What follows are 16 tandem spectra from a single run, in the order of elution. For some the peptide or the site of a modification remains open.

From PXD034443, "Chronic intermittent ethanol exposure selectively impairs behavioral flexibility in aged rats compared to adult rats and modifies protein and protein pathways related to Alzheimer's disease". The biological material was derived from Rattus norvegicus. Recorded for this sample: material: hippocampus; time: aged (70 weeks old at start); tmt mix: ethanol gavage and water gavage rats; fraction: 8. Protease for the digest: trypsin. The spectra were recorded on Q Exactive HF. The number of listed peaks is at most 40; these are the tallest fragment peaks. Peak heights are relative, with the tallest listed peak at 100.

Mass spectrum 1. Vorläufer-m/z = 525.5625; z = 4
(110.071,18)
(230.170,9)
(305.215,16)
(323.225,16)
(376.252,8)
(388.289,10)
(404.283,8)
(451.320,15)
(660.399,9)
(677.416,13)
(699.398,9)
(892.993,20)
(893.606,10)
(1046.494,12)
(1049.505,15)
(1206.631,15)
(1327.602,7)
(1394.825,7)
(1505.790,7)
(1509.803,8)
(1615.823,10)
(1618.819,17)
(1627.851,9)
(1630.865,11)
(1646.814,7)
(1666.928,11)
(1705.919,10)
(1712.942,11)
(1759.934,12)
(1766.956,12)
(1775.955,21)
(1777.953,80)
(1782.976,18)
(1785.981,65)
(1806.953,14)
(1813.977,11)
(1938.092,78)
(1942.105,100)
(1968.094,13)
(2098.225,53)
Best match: [+304.2071]-VGK[+304.2071]PPPSEPEK[+304.2071] plus a sodium ion in place of a proton (+21.982 Da), site not determined
Confidence: uncertain
Measured neutral mass: 2098.221 Da
Identified fragments: 305.215 is intact tag, 451.320 is y1, 1206.631 is y8, 677.416 is y3, 893.606 is b3, 404.283 is b1

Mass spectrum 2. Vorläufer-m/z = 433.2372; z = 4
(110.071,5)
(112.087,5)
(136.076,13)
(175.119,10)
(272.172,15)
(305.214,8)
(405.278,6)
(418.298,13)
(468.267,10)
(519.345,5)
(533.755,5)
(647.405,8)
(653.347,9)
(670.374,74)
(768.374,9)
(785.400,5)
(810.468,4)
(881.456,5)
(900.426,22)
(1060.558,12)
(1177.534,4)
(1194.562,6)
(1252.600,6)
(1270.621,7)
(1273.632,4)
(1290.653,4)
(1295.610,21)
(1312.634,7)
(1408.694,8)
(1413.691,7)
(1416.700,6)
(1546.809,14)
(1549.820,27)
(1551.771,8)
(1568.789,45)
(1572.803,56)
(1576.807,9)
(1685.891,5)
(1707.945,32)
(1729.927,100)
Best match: [+304.2071]-LTQYIDGQGRPR, carrying a sodium ion in place of a proton (+21.982 Da) at an undetermined site
Confidence: probable
Measured neutral mass: 1728.920 Da
Identified fragments: 1729.927 is p, 670.374 is y6, 1295.610 is y11-NH3, 272.172 is y2, 136.076 is immonium Y, 418.298 is b1, 1060.558 is b6, 468.267 is y4-NH3, 175.119 is y1, 653.347 is y6-NH3, 305.214 is intact tag, 647.405 is b3, 1312.634 is y11, 1194.562 is y10-NH3, 519.345 is b2, 533.755 is y9-NH3++, 112.087 is immonium R-NH3, 810.468 is b4

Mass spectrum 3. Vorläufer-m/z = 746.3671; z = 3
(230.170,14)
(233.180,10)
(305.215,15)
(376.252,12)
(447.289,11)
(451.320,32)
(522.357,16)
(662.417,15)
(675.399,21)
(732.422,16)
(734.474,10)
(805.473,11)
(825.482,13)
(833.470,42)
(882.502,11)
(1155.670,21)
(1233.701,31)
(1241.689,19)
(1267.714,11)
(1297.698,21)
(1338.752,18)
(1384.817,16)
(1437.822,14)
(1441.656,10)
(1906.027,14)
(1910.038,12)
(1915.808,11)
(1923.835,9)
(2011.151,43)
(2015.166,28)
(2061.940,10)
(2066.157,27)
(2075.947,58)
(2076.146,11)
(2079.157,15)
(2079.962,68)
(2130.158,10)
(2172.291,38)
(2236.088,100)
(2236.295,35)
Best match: [+304.2071]-DEVITC[+57.0215]QPGDSEEK[+304.2071] plus a sodium ion in place of a proton (+21.982 Da), site not determined
Confidence: outside chance
Measured neutral mass: 2236.079 Da
Identified fragments: 451.320 is y1, 305.215 is intact tag, 1441.656 is b10

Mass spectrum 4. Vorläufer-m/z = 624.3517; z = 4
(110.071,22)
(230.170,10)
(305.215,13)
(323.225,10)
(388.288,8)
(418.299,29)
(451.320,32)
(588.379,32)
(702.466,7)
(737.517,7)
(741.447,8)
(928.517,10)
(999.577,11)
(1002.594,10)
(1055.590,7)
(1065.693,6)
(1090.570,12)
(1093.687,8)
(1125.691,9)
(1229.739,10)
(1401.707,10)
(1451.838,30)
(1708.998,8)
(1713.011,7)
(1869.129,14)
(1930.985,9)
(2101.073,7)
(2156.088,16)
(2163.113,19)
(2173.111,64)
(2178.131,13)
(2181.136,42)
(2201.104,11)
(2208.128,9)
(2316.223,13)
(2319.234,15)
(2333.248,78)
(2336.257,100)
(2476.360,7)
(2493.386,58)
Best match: [+304.2071]-K[+304.2071]GEGLPNFDNNNIK[+304.2071] plus a sodium ion in place of a proton (+21.982 Da), site not determined
Confidence: uncertain
Measured neutral mass: 2493.378 Da
Identified fragments: 451.320 is y1, 1451.838 is b8, 305.215 is intact tag, 1401.707 is y9, 1930.985 is b12, 1093.687 is b5, 737.517 is b1, 1065.693 is a5

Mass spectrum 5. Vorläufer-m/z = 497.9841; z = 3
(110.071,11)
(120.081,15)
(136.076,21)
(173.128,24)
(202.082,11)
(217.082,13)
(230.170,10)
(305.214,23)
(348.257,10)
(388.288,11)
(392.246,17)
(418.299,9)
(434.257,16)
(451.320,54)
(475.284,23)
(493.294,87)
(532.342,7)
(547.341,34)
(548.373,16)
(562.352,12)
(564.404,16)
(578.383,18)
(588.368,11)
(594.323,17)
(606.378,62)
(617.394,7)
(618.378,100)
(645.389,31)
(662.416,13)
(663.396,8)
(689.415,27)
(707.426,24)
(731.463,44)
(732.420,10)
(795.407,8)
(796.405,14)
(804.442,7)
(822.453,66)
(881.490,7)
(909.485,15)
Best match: [+304.2071]-ELALVQT[-18.0106]K[+304.2071]
Confidence: probable
Protein match: HECT-type E3 ubiquitin transferase (Nedd4l, F1LRN8)
Measured neutral mass: 1490.930 Da
Identified fragments: 618.378 is b3, 451.320 is y1, 731.463 is b4, 547.341 is b2, 645.389 is y3-NH3, 305.214 is intact tag, 434.257 is b1, 662.416 is y3

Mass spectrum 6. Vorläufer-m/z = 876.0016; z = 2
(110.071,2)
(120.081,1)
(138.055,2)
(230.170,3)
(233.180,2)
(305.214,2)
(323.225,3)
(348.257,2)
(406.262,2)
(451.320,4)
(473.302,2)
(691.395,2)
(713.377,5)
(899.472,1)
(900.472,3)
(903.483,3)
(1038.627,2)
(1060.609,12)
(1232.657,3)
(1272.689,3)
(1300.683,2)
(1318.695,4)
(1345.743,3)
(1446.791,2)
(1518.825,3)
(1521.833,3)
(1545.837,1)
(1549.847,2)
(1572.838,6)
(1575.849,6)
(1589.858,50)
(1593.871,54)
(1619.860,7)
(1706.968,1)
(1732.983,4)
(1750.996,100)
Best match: [+304.2071]-TIGDGNFAVVK[+304.2071] and a sodium ion in place of a proton (+21.982 Da), position not fixed by the fragments
Confidence: uncertain
Measured neutral mass: 1749.989 Da
Identified fragments: 1750.996 is p, 713.377 is b4, 451.320 is y1, 1232.657 is y9, 1272.689 is a10, 1345.743 is y10, 305.214 is intact tag, 1300.683 is b10, 406.262 is b1, 1038.627 is y7, 120.081 is immonium F

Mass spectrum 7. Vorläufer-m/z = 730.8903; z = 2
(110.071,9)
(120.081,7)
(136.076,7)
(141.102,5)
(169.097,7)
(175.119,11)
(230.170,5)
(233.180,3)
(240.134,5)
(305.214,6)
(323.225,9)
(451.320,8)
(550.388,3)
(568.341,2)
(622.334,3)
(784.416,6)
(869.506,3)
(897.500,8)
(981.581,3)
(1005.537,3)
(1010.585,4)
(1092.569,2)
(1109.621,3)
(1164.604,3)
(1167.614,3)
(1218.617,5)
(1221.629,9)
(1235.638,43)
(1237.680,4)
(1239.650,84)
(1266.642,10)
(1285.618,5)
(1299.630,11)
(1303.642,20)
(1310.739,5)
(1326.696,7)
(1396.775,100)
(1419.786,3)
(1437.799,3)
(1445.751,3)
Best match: [+304.2071]-SGFTSLLM[+15.9949]ER
Confidence: favoured
Measured neutral mass: 1459.766 Da
Identified fragments: 175.119 is y1, 897.500 is b6, 120.081 is immonium F, 784.416 is b5, 305.214 is intact tag, 1010.585 is b7, 1005.537 is y9-CH4SO, 869.506 is a6, 568.341 is a3

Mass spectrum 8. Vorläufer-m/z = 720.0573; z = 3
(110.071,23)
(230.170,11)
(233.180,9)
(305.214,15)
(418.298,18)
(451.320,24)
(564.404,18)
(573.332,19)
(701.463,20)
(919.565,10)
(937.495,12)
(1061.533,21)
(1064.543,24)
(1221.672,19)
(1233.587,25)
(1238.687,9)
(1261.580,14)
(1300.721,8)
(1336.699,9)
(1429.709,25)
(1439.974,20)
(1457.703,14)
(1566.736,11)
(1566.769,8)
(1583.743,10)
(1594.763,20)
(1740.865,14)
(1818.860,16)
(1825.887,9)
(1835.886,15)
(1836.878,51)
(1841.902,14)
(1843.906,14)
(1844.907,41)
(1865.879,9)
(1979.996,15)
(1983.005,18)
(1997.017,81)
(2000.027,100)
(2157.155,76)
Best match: unidentified
Measured neutral mass: 2157.150 Da

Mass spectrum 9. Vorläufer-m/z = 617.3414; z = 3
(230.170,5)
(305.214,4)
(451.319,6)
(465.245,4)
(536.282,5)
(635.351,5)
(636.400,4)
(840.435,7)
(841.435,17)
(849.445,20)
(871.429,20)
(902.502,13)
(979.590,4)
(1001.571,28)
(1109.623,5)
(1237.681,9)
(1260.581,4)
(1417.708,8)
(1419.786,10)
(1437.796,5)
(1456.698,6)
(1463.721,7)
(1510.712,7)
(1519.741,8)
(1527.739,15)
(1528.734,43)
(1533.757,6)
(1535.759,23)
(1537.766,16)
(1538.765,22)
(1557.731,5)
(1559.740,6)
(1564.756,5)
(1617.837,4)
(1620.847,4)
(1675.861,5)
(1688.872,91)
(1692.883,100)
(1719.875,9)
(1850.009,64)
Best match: [+304.2071]-C[+57.0215]AVVDVPFGGAK[+304.2071] plus a sodium ion in place of a proton (+21.982 Da), site not determined
Confidence: uncertain
Measured neutral mass: 1849.002 Da
Identified fragments: 1850.009 is p, 871.429 is b5, 451.319 is y1, 635.351 is b3, 536.282 is b2, 465.245 is b1, 979.590 is y7, 305.214 is intact tag, 636.400 is y4

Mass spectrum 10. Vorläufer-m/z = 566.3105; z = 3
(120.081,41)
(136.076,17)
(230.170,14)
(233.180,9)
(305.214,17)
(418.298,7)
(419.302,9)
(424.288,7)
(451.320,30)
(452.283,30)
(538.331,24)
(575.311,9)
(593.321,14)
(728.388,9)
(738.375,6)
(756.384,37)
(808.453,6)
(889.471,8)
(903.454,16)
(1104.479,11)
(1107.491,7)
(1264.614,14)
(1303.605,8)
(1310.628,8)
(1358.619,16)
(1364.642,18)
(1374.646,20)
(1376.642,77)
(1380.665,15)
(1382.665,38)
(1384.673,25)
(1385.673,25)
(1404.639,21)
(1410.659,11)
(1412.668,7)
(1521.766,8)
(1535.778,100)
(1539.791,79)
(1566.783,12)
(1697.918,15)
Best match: [+304.2071]-FNLETEWK[+304.2071] with a sodium ion in place of a proton (+21.982 Da); the site is not settled
Confidence: outside chance
Measured neutral mass: 1695.910 Da
Identified fragments: 120.081 is immonium F, 452.283 is b1, 451.320 is y1, 538.331 is a2, 305.214 is intact tag, 889.471 is y4, 424.288 is a1, 808.453 is b4

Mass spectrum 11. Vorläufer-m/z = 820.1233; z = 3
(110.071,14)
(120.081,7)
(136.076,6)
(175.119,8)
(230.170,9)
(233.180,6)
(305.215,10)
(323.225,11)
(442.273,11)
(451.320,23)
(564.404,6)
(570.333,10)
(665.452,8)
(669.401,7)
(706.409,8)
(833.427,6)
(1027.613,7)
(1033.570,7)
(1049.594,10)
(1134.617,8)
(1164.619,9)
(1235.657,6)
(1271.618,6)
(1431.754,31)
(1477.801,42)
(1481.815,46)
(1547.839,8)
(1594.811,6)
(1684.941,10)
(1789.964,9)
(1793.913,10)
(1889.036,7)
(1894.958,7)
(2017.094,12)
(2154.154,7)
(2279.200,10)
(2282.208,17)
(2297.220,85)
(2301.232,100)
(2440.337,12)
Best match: [+304.2071]-HQVLEQALADYAQTIK[+304.2071] with a sodium ion in place of a proton (+21.982 Da); the site is not settled
Confidence: probable
Protein match: Spectrin beta chain, non-erythrocytic 2 (Sptbn2, Q9QWN8)
Measured neutral mass: 2457.348 Da
Identified fragments: 1431.754 is b10, 451.320 is y1, 110.071 is immonium H, 2017.094 is y15, 442.273 is b1, 305.215 is intact tag, 1793.913 is b13, 570.333 is b2, 1164.619 is y7, 1789.964 is y13, 1547.839 is y11, 665.452 is y3, 1894.958 is b14, 669.401 is b3, 1027.613 is y6, 1889.036 is y14, 564.404 is y2, 833.427 is b12++, 136.076 is immonium Y, 1235.657 is y8, 1594.811 is b11

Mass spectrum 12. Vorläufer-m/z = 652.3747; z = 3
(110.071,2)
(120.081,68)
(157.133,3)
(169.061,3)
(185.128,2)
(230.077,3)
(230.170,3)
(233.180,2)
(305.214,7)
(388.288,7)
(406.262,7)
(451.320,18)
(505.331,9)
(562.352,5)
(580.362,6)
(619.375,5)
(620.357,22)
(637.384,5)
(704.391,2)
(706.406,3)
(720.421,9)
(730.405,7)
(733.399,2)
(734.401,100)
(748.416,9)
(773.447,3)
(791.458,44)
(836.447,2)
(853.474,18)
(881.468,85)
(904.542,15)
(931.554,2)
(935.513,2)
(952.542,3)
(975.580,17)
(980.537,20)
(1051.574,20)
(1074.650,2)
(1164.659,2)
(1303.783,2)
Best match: [+304.2071]-TVDNFVALAT[-18.0106]GEK[+304.2071]
Confidence: probable
Protein match: Peptidyl-prolyl cis-trans isomerase B (Ppib, P24368)
Measured neutral mass: 1954.102 Da
Identified fragments: 734.401 is b4, 881.468 is b5, 120.081 is immonium F, 791.458 is y5, 620.357 is b3, 980.537 is b6, 1051.574 is b7, 853.474 is a5, 451.320 is y1, 975.580 is y7, 904.542 is y6, 505.331 is b2, 720.421 is y4, 305.214 is intact tag, 406.262 is b1, 580.362 is y2, 637.384 is y3, 619.375 is y3-H2O, 562.352 is y2-H2O, 773.447 is y5-H2O, 706.406 is a4, 230.077 is int. DN, 157.133 is int. AL-CO, 952.542 is a6, 1074.650 is y8, 185.128 is int. AL, 1164.659 is b8

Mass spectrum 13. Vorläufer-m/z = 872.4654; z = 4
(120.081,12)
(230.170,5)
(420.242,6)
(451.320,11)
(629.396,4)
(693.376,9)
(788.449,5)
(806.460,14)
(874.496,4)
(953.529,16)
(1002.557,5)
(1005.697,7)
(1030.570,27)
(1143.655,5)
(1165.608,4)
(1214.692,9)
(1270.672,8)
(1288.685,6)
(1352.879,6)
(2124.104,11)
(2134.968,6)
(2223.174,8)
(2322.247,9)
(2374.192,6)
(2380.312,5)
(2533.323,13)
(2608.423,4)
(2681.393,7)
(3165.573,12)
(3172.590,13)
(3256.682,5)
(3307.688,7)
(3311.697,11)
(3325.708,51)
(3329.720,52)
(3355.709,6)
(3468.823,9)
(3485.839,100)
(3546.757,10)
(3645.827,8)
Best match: [+304.2071]-DVSSLFPDVVNC[+57.0215]MQTDNLELK[+304.2071]K[+304.2071] plus a sodium ion in place of a proton (+21.982 Da), site not determined
Confidence: uncertain
Measured neutral mass: 3485.832 Da
Identified fragments: 953.529 is b6, 806.460 is b5, 120.081 is immonium F, 2124.104 is y12, 451.320 is y1, 2322.247 is y14, 693.376 is b4, 2223.174 is y13, 2681.393 is y17, 1352.879 is y6, 2134.968 is b16, 420.242 is b1, 788.449 is b5-H2O, 1165.608 is b8

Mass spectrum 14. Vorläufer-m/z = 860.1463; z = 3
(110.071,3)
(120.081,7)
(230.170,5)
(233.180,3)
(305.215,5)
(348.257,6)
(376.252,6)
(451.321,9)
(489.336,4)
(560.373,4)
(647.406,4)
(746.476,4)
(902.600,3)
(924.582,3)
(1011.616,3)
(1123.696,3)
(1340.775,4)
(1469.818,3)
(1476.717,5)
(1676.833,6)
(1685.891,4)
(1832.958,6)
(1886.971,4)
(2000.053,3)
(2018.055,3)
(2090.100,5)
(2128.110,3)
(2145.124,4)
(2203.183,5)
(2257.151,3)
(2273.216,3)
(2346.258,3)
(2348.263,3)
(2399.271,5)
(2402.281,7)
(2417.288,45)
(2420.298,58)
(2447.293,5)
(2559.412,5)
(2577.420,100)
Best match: [+304.2071]-ALASVFSEESELSPLLQK[+304.2071] plus a sodium ion in place of a proton (+21.982 Da), site not determined
Confidence: probable
Measured neutral mass: 2577.417 Da
Identified fragments: 451.321 is y1, 120.081 is immonium F, 376.252 is b1, 1676.833 is b13, 348.257 is a1, 1832.958 is y13, 2090.100 is y16, 2203.183 is y17, 305.215 is intact tag, 1476.717 is b11, 489.336 is b2, 1340.775 is y9, 647.406 is b4, 746.476 is b5, 1685.891 is y12, 560.373 is b3, 1886.971 is b15, 1469.818 is y10, 2128.110 is b17, 902.600 is y5, 2000.053 is b16

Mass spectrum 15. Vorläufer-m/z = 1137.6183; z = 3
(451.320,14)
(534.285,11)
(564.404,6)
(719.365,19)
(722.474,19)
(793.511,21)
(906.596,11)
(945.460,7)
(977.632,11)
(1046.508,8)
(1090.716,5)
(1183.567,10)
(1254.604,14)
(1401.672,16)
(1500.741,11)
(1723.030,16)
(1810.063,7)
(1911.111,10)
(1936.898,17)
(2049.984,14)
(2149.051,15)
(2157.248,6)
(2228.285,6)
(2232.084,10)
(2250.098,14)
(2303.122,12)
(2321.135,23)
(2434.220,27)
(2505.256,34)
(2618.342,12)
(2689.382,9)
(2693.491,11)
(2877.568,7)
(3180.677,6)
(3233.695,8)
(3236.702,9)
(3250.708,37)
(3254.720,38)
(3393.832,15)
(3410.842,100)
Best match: [+304.2071]-NDANPETHAFVTSPEIVTALAIAGTLK[+304.2071] with a sodium ion in place of a proton (+21.982 Da) (unlocalised)
Confidence: probable
Protein match: Aconitate hydratase, mitochondrial (Aco2, Q9ER34)
Measured neutral mass: 3409.833 Da
Identified fragments: 3410.842 is p, 2505.256 is b21, 2434.220 is b20, 2321.135 is b19, 793.511 is y5, 722.474 is y4, 719.365 is b4, 1936.898 is b15, 1723.030 is y14, 1401.672 is b10, 2149.051 is b17, 1254.604 is b9, 2049.984 is b16, 451.320 is y1, 2250.098 is b18, 2618.342 is b22, 2303.122 is b19-H2O, 906.596 is y6, 977.632 is y7, 534.285 is b2, 1500.741 is b11, 1183.567 is b8, 1911.111 is y16, 2232.084 is b18-H2O, 2689.382 is b23, 1046.508 is b7, 1810.063 is y15, 2877.568 is y25, 945.460 is b6, 564.404 is y2, 2157.248 is y18, 2228.285 is y19, 1090.716 is y8

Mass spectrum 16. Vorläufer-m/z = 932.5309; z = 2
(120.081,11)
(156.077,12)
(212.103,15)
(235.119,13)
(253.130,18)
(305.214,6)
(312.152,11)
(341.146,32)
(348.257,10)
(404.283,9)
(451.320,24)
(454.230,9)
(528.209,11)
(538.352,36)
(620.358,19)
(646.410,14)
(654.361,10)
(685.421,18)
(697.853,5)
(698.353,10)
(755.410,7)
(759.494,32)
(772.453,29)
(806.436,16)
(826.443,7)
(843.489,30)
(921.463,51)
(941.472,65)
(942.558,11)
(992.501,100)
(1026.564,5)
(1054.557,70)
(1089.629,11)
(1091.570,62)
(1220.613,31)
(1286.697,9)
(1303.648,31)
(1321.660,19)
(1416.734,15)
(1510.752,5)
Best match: [+304.2071]-LLDLPWEDVLLPH
Confidence: favoured
Measured neutral mass: 1863.047 Da
Identified fragments: 759.494 is b4, 253.130 is y2, 646.410 is b3, 235.119 is y2-H2O, 156.077 is y1, 1286.697 is b8, 305.214 is intact tag